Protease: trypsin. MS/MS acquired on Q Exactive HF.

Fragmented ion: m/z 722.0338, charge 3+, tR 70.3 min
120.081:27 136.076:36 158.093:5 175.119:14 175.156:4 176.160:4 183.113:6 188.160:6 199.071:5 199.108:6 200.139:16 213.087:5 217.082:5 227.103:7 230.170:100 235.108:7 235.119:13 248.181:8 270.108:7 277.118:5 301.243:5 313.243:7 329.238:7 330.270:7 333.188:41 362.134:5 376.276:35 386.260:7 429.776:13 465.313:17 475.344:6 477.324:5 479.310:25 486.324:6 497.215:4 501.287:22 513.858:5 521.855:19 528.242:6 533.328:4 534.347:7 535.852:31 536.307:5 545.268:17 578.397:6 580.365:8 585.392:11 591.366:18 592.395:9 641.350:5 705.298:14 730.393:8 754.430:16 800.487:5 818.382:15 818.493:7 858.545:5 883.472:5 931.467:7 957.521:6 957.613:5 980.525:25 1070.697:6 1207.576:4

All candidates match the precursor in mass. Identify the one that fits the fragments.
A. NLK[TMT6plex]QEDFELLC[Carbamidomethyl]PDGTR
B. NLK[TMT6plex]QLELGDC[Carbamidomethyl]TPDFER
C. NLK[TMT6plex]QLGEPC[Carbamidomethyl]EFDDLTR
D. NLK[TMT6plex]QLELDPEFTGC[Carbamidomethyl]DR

A

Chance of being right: 99%
Labelled peaks: imm(F) at 120.081, y1-NH3 at 158.093, y1 at 175.119, a2 at 200.139, tag ion at 230.170, internal PDG at 270.108, y3 at 333.188, y5-NH3 at 528.242, y5 at 545.268, b3 at 585.392, y6 at 705.298, internal K[TMT6plex]QED at 730.393, y7 at 818.382, y8 at 931.467, b6 at 957.521, y10 at 1207.576